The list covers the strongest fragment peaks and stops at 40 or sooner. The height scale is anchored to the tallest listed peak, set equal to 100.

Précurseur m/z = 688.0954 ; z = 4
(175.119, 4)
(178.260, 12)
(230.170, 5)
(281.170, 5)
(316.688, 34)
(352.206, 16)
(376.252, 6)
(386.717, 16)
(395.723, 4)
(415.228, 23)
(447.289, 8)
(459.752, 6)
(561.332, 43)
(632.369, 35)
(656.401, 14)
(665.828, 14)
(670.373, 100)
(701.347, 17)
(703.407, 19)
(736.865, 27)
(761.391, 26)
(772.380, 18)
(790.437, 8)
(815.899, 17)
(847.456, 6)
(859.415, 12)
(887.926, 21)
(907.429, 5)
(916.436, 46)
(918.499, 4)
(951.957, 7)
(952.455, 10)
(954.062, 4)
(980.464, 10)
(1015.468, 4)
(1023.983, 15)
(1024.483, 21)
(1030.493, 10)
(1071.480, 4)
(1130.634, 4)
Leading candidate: [TMTpro]-AANAASGAGGSSAAAGSRPGDGGSLGSGAR (confidence 0.99)
Modifications: a TMTpro tag on the N-terminus | Molecular formula: C102[13C]7H182N38[15N]2O43 | Error: +2.4 ppm | Cleavages seen: 18 of 29 | Protein: Protein CDV3 (Cdv3, Q4VAA2) | Residues: 28-57 | Protein's organism: Mus musculus
Marked peaks: y1+ 175.119, b1+ 376.252, b2+ 447.289, b3+ 561.332, b4+ 632.369, y15++ 665.828, y16++ 701.347, b5+ 703.407, y17++ 736.865, y9+ 761.391, y18++ 772.380, b6+ 790.437, y19++ 815.899, b7+ 847.456, y20++ 859.415, y21++ 887.926, y22-H2O++ 907.429, y22++ 916.436, b8+ 918.499, y23++ 951.957, y23++ iso1 952.455, y24++ 980.464, y25-NH3++ 1015.468, y25++ 1023.983, y25++ iso1 1024.483, y12+ 1030.493

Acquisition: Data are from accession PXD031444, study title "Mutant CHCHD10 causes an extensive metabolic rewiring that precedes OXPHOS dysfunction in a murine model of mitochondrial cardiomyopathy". Sample from Mus musculus. Sample details: material: heart. The protease used was trypsin. Recorded with HCD fragmentation (instrument: Orbitrap Fusion Lumos).